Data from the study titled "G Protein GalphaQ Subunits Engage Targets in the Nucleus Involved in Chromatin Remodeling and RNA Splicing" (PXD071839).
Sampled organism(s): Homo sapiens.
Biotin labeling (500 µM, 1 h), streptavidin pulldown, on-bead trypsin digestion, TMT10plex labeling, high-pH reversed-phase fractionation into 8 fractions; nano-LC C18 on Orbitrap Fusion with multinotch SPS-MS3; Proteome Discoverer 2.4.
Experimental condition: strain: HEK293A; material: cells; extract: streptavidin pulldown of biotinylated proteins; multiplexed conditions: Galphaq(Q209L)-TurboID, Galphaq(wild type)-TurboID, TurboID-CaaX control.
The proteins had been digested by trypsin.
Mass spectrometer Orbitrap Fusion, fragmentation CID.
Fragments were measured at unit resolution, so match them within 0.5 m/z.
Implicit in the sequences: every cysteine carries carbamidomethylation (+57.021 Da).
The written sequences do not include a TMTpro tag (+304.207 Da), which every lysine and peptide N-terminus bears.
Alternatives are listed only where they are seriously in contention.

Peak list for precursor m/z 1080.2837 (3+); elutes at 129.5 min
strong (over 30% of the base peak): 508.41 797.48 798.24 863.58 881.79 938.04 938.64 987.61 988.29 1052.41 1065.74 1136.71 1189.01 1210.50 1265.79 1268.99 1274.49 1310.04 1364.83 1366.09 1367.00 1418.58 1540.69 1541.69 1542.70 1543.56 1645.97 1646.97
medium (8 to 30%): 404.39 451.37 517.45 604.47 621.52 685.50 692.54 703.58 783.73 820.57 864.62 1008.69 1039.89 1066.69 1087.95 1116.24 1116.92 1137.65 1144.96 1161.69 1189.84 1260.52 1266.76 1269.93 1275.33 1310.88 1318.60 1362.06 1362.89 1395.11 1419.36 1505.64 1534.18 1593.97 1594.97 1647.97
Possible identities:
1. VLSVCPSNKPAIVEAGGMQALGK (prob. 99%)
Modifications: only the fixed ones; Elemental formula: C124[13C]21H247N31[15N]6O40S2; Precursor error: -3.3 ppm; Cleavages seen: 19 of 22; From protein: Junction plakoglobin (JUP, P14923); Position in protein: 337-359; Precursor neutral mass: 3237.829 Da; Residues whose order the peaks leave open: P6-N8, P10-A11
Fragment ions: {"y1": 451.37, "y2": 508.41, "y3": 621.52, "y4": 692.54, "y5": 820.57, "y7": 1008.69, "y8": 1065.74, "y9": 1136.71, "y10": 1265.79, "y11": 1364.83, "y14": 1645.97, "y15^2+": 1039.89, "y18^2+": 1189.01, "y19^2+": 1268.99, "y20^2+": 1318.60, "y21^2+": 1362.06, "y22^2+": 1418.58, "b1": 404.39, "b2": 517.45, "b3": 604.47, "b4": 703.58, "b5": 863.58, "b8": 1161.69, "b9": 1593.97, "b9^2+": 797.48, "b11^2+": 881.79, "b12^2+": 938.04, "b13^2+": 987.61, "b14^2+": 1052.41, "b16^2+": 1116.24, "b17^2+": 1144.96, "b18^2+": 1210.50, "b19^2+": 1274.49, "b20^2+": 1310.04, "b21^2+": 1366.09, "b22^2+": 1395.11, "b4-H2O": 685.50, "b15^2+ or y16-H2O^2+": 1087.95, "b5 isotope": 864.62, "y8 isotope": 1066.69, "y9 isotope": 1137.65, "y10 isotope": 1266.76, "b9 isotope": 1594.97, "y14 isotope": 1646.97}